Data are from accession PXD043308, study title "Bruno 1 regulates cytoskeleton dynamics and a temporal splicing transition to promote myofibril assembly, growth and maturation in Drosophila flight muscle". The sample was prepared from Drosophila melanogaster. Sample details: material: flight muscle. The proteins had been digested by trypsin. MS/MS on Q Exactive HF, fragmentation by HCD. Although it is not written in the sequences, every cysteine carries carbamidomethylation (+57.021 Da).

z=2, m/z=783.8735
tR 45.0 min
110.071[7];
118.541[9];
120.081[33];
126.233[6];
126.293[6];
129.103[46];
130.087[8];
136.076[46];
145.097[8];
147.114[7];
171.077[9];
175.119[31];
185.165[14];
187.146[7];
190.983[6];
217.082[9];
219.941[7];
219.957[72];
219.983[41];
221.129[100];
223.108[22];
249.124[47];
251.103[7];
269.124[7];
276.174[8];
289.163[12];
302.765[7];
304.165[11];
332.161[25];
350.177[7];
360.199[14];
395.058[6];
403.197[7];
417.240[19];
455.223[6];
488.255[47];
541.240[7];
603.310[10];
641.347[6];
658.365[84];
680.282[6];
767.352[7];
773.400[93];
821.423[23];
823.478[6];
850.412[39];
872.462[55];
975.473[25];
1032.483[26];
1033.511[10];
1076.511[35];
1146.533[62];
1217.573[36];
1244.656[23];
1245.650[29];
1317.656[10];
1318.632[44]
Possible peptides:
1. TFTANCVN[+0.9840]GIQANR	99%
Modifications: deamidation on N8 | Formula: C64H103N21O23S | Calculated monoisotopic mass: 1565.7256 Da | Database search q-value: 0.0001 | From protein: fumarate hydratase (Fum1, Q8SXM1) | Residues: 414-427 | Organism: Drosophila melanogaster | Precursor neutral mass: 1565.732 Da
Ion assignments: {"a2": 221.13, "y7": 773.40, "y6": 658.37, "y10": 1146.53, "y8": 872.46, "b2": 249.12, "y4": 488.26, "y12": 1318.63, "y11": 1217.57, "immonium F": 120.08, "y1": 175.12, "y9": 1032.48, "b3-18": 332.16, "y3": 360.20, "y2": 289.16, "b3": 350.18, "b4-18": 403.20, "y6-17": 641.35}